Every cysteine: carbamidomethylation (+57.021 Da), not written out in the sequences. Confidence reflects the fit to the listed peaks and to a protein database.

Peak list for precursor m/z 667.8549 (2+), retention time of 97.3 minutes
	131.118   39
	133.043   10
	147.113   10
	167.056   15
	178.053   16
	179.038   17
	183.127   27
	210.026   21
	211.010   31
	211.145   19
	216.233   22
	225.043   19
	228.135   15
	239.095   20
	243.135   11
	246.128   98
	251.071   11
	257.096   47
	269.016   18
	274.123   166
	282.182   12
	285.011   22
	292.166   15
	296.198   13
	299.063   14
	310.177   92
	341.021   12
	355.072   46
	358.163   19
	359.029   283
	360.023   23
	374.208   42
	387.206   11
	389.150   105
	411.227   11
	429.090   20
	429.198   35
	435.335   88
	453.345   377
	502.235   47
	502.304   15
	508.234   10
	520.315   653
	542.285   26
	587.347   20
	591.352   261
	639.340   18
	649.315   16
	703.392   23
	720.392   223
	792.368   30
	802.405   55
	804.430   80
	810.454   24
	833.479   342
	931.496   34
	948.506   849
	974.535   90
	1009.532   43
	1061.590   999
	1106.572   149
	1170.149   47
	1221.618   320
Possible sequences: {"ICLDLQ[+0.9840]APLYK": 0.99}
Modified residues: deamidation on Q6 | Theoretical neutral mass: 1333.6952 Da | Mass error: +0.1 ppm | Bonds covered: 9 of 10 | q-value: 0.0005 | Organism: Homo sapiens | Neutral mass: 1333.695 Da | Residues whose order the peaks leave open: P8-L9
Labelled peaks: [(133.043, "C(cam) immonium"), (147.113, "y1"), (211.145, "int PL"), (243.135, "int LQ[+0.9840]"), (246.128, "a2"), (274.123, "b2"), (282.182, "int APL"), (292.166, "y2-18"), (310.177, "y2"), (358.163, "int DLQ[+0.9840]"), (374.208, "int PLY"), (387.206, "b3"), (389.150, "int CLD"), (411.227, "int LQ[+0.9840]AP"), (429.198, "int DLQ[+0.9840]A"), (502.235, "b4"), (502.304, "y4-18"), (520.315, "y4"), (591.352, "y5"), (720.392, "y6"), (833.479, "y7"), (948.506, "y8"), (1061.590, "y9"), (1221.618, "y10")]

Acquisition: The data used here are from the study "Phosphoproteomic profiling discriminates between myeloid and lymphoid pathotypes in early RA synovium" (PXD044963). In terms of species, the sample is from Homo sapiens. The sample: material: synovial tissue biopsy; clinical group: rheumatoid arthritis, myeloid pathotype; treatment: none (treatment-naive); extract: total proteome. Digestion was done with trypsin. The instrument used was Q Exactive.